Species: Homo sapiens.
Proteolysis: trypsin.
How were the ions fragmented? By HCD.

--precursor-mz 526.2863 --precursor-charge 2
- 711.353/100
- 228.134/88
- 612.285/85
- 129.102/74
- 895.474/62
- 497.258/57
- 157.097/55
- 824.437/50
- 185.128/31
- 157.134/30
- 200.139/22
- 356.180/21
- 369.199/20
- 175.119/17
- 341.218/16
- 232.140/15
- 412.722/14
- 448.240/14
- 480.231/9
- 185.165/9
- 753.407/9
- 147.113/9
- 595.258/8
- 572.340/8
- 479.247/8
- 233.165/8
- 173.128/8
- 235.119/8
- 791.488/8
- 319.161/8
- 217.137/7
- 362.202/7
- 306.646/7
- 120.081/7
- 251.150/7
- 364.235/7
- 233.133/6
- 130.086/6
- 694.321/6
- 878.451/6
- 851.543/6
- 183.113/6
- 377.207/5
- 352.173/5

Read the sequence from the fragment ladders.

Precursor m/z 526.2863, charge 2+, neutral mass 1050.558 Da.

The y ladder begins at 19.018 (water plus a proton) and is read from the C-terminus:
y1 175.119: +156.101 = R
y2 232.140: +57.021 = G
y3 369.199: +137.059 = H
y4 497.258: +128.059 = Q
y5 612.285: +115.027 = D
y6 711.353: +99.068 = V
y7 824.437: +113.084 = L/I
y8 895.474: +71.037 = A
Spacing between the final y ion and MH+: 156.09 = a gap that fits R, or G + V (order open)

b ladder (N-terminus first), start = proton (1.007):
b? 157.097: +156.090 = a gap that fits R, or G + V (order open)
b? 228.134: +71.037 = A
b? 341.218: +113.084 = L/I

That gives {156.090}ALVDQHGR; these steps do not settle the rest. L is written for L/I.

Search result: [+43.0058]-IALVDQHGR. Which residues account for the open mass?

[+43.0058]-I accounts for the 156.090 gap (calc. 156.090).
Calculated mass 1050.557 Da; observed 1050.558 Da.

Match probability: 99%
Marked peaks: 175.12 = y1, 232.14 = y2, 369.20 = y3, 497.26 = y4, 612.29 = y5, 306.65 = y5++, 711.35 = y6, 356.18 = y6++, 824.44 = y7, 412.72 = y7++, 895.47 = y8, 448.24 = y8++, 157.10 = b1, 228.13 = b2, 341.22 = b3, 352.17 = y3-NH3, 479.25 = y4-H2O, 480.23 = y4-NH3, 595.26 = y5-NH3, 694.32 = y6-NH3, 878.45 = y8-NH3, 129.10 = a1, 200.14 = a2, 157.13 = int AL-CO, 185.13 = int AL